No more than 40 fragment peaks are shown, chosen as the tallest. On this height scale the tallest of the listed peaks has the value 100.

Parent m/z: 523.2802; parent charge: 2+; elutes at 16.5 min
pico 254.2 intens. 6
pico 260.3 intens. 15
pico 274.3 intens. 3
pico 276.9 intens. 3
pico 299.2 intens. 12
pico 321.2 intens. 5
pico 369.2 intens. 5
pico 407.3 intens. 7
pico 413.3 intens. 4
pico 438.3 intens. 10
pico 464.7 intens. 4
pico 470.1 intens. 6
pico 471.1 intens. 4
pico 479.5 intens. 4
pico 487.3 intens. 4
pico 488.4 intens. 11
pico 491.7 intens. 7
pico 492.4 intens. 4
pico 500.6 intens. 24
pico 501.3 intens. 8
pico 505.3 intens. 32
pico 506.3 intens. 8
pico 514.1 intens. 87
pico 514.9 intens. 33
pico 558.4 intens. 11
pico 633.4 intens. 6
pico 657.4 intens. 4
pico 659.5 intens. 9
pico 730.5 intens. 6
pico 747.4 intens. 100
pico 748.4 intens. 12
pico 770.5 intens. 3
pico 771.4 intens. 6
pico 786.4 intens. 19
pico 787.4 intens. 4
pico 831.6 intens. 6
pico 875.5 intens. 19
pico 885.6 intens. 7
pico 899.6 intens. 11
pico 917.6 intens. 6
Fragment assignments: {"260.3": "y2", "633.4": "y5", "747.4": "y6", "875.5": "y7", "438.3": "y7^2", "299.2": "b2", "413.3": "b3", "657.4": "b5", "786.4": "b6", "899.6": "b7", "501.3": "y4-NH3", "730.5": "y6-NH3", "514.1": "parent-H2O^2", "748.4": "y6+i", "787.4": "b6+i"}
Rank 1: (+57.02)-IKNDEELK
Probability: 80%
Also possible: n/a
Precursor neutral mass: 1044.546 Da

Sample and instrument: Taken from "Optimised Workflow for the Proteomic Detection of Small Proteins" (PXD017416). Sample: Bacillus subtilis subsp. subtilis str. 168. enzyme=trypsin. Fragmentation | CID. MS2 resolution: low (0.5 m/z tolerance).